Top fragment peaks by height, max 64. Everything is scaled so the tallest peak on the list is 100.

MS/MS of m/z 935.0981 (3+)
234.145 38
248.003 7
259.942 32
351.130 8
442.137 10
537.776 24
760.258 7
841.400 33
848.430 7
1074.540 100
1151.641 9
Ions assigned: 234.145 is y(2), 1074.540 is y(9), 537.776 is y(9)^2+, 760.258 is b(7), 442.137 is b(4)-H2O
Candidate sequences:
- (pyro)-QTSC(cam)QDGLSQDLNEAVPETERLDSK - toss-up, 60%

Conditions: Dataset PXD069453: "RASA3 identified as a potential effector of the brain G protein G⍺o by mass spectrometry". In terms of species, the sample is from Mus musculus. Experimental condition: material: whole brain lysate immunoprecipitate; treatment: control IgG IP; extract: gel plug in-gel tryptic digest. The digest was prepared with trypsin. Run on Q Exactive Plus.